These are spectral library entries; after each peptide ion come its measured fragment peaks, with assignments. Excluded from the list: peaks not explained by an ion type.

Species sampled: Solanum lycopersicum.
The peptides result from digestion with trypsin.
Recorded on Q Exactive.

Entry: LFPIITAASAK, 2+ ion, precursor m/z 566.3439
120.081	100	immonium F
129.102	35	y1-H2O
147.113	12	y1
200.140	31	y2-H2O
201.123	14	y2-NH3
233.164	27	a2
447.256	8	y5
548.303	12	y6
661.387	64	y7
774.466	13	y8
871.526	40	y9
Match probability: 0.99

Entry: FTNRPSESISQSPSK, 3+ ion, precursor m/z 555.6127
120.081	100	immonium F
129.102	31	y1-H2O
130.086	20	y1-NH3
147.112	24	y1
185.092	6	int(PS)
221.129	28	a2
234.144	9	y2
331.199	44	y3
400.220	6	y4-H2O
418.230	23	y4
529.256	6	y5-NH3
633.323	48	y6
708.859	27	y13++
750.375	7	y14-H2O++
759.385	42	y14++
832.403	8	b7
901.408	7	b8-H2O
902.415	8	b8-NH3
919.425	27	b8
Match probability: 0.99

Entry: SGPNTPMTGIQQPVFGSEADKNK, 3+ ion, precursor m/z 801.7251
120.081	9	immonium F
129.103	14	y1-H2O
143.118	6	int(GI-CO)
145.060	7	b2
169.134	23	int(PV-CO)
171.113	12	int(GI)
184.108	6	int(PN-CO)
197.128	13	int(PV)
212.103	33	int(PN)
224.103	7	b3-H2O
226.119	6	int(QP)
229.101	6	int(PM)
257.124	13	int(QQ)
261.156	12	y2
269.124	7	int(GPN)
295.139	13	int(PNT-H2O)
313.151	19	int(PNT)
330.146	8	int(TPM)
356.157	8	b4
387.170	12	int(PMTG)
389.251	17	y3
439.194	27	b5-H2O
440.178	15	b5-NH3
457.202	19	b5
498.241	5	y9++
500.254	13	int(PMTGI)
504.278	9	y4
575.316	12	y5
596.305	19	y11++
628.311	12	int(PMTGIQ)
651.823	10	y12-NH3++
704.355	6	y6
715.849	7	y13-NH3++
791.388	10	y7
825.355	8	b9-H2O
826.342	8	b9-NH3
848.410	42	y8
859.937	7	y16++
938.441	7	b10-H2O
956.448	9	b10
965.475	15	y18-NH3++
973.984	51	y18++
977.469	5	y9-H2O
978.454	6	y9-NH3
995.479	64	y9
1024.509	6	y19++
1094.547	10	y10
1173.589	6	y11-H2O
1174.580	9	y11-NH3
1191.600	100	y11
1212.570	6	b12
1302.634	18	y12-NH3
1319.656	11	y12
1430.687	8	y13-NH3
1447.718	8	y13
Match probability: 0.99

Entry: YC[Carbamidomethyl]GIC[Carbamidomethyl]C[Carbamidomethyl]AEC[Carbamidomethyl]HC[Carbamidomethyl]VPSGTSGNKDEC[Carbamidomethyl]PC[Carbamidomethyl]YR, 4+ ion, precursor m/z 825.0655
110.072	5	immonium H
133.043	18	immonium C(cam)
136.076	100	immonium Y
175.119	7	y1
218.060	10	int(C[Carbamidomethyl]G)
296.106	13	a2
298.096	5	int(C[Carbamidomethyl]H)
321.069	6	int(C[Carbamidomethyl]C[Carbamidomethyl])
324.101	31	b2
331.143	14	int(C[Carbamidomethyl]GI)
381.123	28	b3
392.106	5	int(C[Carbamidomethyl]C[Carbamidomethyl]A)
458.125	4	int(C[Carbamidomethyl]HC[Carbamidomethyl])
466.213	9	a4
491.177	3	y7-H2O++
494.208	3	b4
521.149	5	int(C[Carbamidomethyl]C[Carbamidomethyl]AE)
557.195	3	int(C[Carbamidomethyl]HC[Carbamidomethyl]V)
564.233	6	y8++
595.266	20	y4
649.767	3	y10++
693.280	6	y11++
743.804	3	y12++
755.296	16	y5
772.319	8	y13++
815.833	8	y14++
828.669	4	y21+++
855.353	7	y15-H2O++
855.850	12	y15-NH3++
864.359	79	y15++
866.338	5	y6-H2O
882.006	9	y22+++
884.337	20	y6
905.379	3	y16-NH3++
913.893	10	y16++
935.358	26	y23+++
973.053	6	y24+++
992.061	26	y25+++
993.920	9	y17++
999.365	31	y7
1045.406	5	y26+++
1062.443	9	y18++
1127.461	8	y8
1133.462	3	y19-H2O++
1142.455	7	y19++
1206.988	5	y20++
1241.493	3	y9
1242.495	7	y21++
1298.526	7	y10
1322.510	6	y22++
1385.544	5	y11
1402.508	3	y23++
1543.641	3	y13
1727.713	12	y15
Match probability: 0.99